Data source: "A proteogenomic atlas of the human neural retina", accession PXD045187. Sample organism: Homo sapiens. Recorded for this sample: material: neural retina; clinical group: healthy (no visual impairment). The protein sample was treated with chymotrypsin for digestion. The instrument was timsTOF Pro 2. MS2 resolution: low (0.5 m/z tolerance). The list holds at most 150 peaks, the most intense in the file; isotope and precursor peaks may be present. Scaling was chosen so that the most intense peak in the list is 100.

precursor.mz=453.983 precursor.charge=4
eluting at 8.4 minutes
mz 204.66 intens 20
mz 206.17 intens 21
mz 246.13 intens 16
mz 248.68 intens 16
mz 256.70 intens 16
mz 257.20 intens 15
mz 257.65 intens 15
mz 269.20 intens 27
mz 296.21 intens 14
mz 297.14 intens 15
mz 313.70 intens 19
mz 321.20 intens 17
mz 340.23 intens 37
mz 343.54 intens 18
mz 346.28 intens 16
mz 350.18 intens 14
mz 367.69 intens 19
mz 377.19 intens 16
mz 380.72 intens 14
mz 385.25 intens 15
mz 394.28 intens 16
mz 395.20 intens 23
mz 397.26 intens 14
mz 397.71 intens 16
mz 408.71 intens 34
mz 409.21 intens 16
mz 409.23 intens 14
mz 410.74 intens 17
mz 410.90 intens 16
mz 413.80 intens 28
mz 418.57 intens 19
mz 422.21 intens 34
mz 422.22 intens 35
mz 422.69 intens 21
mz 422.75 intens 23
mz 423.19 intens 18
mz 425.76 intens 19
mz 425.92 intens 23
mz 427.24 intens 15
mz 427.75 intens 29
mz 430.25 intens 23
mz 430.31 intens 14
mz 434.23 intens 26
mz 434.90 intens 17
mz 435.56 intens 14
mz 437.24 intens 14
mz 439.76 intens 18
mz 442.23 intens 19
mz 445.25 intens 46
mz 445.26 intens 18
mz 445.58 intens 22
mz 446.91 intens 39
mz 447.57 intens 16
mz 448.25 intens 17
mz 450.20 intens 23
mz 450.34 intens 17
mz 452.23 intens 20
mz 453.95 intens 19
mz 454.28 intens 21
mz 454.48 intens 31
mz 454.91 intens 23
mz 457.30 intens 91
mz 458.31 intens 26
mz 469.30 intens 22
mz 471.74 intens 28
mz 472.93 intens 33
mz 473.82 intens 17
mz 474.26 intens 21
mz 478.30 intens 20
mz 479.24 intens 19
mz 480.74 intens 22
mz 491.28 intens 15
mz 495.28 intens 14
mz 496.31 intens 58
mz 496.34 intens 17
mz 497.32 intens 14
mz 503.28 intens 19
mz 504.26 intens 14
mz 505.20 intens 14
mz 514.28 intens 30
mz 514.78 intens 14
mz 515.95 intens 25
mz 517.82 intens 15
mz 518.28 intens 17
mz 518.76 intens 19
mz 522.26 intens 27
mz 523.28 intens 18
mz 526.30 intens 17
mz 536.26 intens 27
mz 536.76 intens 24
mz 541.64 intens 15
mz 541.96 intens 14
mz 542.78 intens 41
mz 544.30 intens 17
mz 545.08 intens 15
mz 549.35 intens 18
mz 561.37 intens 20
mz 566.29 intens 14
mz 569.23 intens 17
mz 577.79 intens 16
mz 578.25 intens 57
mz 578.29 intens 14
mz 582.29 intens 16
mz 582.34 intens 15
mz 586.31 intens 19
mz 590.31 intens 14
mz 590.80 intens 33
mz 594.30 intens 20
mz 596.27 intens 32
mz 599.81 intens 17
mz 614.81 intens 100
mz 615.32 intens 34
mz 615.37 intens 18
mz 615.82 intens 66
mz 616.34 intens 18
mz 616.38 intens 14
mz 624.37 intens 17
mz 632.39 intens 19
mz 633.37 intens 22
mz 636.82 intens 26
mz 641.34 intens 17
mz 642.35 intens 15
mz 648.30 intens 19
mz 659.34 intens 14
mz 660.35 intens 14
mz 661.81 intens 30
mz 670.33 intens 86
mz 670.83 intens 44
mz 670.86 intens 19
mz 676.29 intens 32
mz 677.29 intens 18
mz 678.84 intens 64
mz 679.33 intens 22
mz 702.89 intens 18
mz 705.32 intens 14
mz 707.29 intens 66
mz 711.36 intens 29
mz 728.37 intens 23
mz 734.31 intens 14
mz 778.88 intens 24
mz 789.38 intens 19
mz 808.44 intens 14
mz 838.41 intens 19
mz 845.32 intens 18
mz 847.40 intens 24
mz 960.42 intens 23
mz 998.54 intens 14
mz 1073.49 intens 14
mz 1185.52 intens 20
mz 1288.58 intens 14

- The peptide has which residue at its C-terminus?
  Histidine, written H.

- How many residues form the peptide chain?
  Its length is 17 residues.

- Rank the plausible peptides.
  1. GAKTVQGSGHQEHINIH, probability 99%

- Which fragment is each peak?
  269.20 -> y2+ | 496.31 -> y4+ | 633.37 -> y5+ | 514.28 -> y8++ | 542.78 -> y9++ | 614.81 -> y11++ | 678.84 -> y12++ | 728.37 -> y13++ | 778.88 -> y14++ | 257.20 -> b3+ | 457.30 -> b5+ | 526.30 -> b11++ | 590.80 -> b12++ | 659.34 -> b13++ | 340.23 -> b4-H2O+ | 586.31 -> y10++ or y16+++ | 458.31 -> b5+ 13C

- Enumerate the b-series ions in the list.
  b3, b5, b11, b12 and b13.

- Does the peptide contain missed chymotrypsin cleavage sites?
  Count: 0.

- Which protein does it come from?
  Src substrate cortactin (CTTN, Q14247), residues 40 to 56.